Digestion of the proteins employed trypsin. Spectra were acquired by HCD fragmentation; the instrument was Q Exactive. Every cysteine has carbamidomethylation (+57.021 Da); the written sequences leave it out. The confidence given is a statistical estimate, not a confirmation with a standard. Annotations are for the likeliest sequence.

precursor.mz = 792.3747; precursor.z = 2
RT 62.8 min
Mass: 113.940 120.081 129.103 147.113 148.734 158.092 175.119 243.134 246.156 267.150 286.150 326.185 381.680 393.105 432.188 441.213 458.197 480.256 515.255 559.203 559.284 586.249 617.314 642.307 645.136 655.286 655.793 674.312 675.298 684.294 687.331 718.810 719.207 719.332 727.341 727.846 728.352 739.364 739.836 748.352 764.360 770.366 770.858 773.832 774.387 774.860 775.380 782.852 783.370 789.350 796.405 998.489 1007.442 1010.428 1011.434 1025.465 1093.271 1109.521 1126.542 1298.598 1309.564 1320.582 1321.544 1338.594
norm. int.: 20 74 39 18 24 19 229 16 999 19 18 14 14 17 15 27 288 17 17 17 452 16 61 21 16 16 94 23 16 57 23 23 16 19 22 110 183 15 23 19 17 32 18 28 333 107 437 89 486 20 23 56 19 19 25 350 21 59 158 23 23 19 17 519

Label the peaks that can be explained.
{"246.156": "y2", "1338.594": "b12", "783.370": "precursor-H2O^2", "559.284": "y5", "1025.465": "b9", "458.197": "b4", "175.119": "y1", "728.352": "y13^2 isotope", "1126.542": "y10", "727.846": "y13^2", "1109.521": "y10-NH3", "998.489": "y9", "441.213": "y4-NH3", "674.312": "y6", "1298.598": "y12", "796.405": "b7", "1007.442": "b9-H2O", "719.332": "y13-NH3^2", "1320.582": "b12-H2O", "158.092": "y1-NH3", "286.150": "b2"}

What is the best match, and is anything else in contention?
ERGDQPLNDTPDAR, 99%

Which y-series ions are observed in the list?
y1, y2, y5, y6, y9, y10, y12 and y13.

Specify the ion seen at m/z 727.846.
The peak at m/z 727.846 is the ion y13^2, which here means the last 13 residues (RGDQPLNDTPDAR), charge 2+.

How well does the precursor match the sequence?
The computed m/z is 792.3741; the error is therefore +0.8 ppm.

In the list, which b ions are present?
b2, b4, b7, b9 and b12.